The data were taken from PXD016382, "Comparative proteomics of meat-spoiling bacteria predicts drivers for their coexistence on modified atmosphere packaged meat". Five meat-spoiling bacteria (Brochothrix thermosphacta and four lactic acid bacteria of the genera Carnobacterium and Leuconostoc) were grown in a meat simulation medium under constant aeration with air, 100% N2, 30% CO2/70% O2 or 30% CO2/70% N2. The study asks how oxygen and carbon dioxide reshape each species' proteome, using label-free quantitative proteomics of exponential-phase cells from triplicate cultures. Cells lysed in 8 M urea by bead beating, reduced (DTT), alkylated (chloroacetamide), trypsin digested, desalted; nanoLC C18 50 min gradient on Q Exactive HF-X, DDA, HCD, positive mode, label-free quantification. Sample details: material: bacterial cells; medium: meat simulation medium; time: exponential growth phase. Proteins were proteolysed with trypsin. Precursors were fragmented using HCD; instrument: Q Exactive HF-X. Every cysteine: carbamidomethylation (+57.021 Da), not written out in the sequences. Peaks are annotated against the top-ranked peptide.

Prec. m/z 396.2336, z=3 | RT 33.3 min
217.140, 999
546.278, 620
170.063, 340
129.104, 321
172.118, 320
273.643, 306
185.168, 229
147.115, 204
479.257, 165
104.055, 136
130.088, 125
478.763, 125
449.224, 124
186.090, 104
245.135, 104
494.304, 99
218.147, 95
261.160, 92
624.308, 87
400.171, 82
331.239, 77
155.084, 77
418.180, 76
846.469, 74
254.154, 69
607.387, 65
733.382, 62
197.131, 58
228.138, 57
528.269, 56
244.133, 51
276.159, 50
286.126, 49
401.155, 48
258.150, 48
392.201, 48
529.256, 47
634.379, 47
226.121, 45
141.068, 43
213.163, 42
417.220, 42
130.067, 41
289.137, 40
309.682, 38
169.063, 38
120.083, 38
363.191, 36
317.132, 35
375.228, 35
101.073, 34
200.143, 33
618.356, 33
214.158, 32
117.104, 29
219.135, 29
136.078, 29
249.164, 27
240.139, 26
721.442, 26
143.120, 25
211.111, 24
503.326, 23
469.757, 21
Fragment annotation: 101.073 is immonium Q; 129.104 is y(1)-H2O+; 130.088 is y(1)-NH3+; 147.115 is y(1)+; 185.168 is a(2)+; 213.163 is b(2)+; 258.150 is y(2)-H2O+; 276.159 is y(2)+; 309.682 is y(5)++; 375.228 is y(3)+; 478.763 is y(8)-H2O++; 479.257 is y(8)-NH3++; 503.326 is y(4)+; 618.356 is y(5)+; 733.382 is y(6)+; 846.469 is y(7)+
Sequences that fit:
1) LVQLDDKVEK	secure, 99%
Modifications: none; Calculated mass: 1185.6605 Da; Share of listed intensity explained: 24%; Cleavages seen: 8 of 9